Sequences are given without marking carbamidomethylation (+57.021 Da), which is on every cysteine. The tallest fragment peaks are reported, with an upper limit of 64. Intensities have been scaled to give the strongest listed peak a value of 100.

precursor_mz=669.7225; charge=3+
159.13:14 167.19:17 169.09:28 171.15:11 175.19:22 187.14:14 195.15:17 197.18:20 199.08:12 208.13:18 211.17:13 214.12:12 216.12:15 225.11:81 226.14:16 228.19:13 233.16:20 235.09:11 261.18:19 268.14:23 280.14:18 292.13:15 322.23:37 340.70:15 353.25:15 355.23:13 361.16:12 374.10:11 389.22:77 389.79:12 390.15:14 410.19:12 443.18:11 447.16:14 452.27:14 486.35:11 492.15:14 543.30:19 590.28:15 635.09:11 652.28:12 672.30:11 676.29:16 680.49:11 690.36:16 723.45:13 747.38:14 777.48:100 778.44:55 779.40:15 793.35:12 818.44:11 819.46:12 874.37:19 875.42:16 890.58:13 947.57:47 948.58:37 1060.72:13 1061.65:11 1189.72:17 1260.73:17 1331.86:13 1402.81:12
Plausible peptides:
- SHPAVLAAAELGLPHAALLR (confident, 99%)
PTMs: none | Elemental formula: C91H151N27O24 | Calculated monoisotopic mass: 2006.1425 Da | Precursor mass error: +1.6 ppm | Cleavages seen: 14 of 19 | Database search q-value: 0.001 | Species: Chlamydomonas reinhardtii | Precursor neutral mass: 2006.146 Da | Residues whose order the peaks leave open: S1-H2, A4-V5, A16-L19
Ion assignments: y1 at 175.19; b4 2+ or a2 at 197.18; b2 at 225.11; b3 at 322.23; y6 2+ at 340.70; y7 2+ at 389.22; b5 at 492.15; y5 at 543.30; b7 at 676.29; y6 at 680.49; b8 at 747.38; y7 at 777.48; y7 isotope at 778.44; b9 at 818.44; y8 at 890.58; y9 at 947.57; y10 at 1060.72; y11 at 1189.72; y12 at 1260.73; y13 at 1331.86; y14 at 1402.81

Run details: Biological source: Chlamydomonas reinhardtii. Cryo-ground cells, digitonin solubilization, anti-FLAG magnetic bead pull-down with 3xFLAG peptide elution, short SDS-PAGE, in-gel trypsin digestion; nanoLC C18 30-min gradient, Orbitrap Fusion Lumos DDA positive mode, HCD ion-trap MS2. Sample details: material: cells; genotype: expressing Venus-3xFLAG-tagged chloroplast protein; treatment: anti-FLAG affinity purification; medium: TP medium, air bubbling, 150 umol photons m-2 s-1 light; extract: FLAG pull-down eluate, in-gel tryptic digest. The digesting enzyme was trypsin. The mass spectrometer used for acquisition was Orbitrap Fusion Lumos. Fragments were measured at unit resolution, so match them within 0.5 m/z.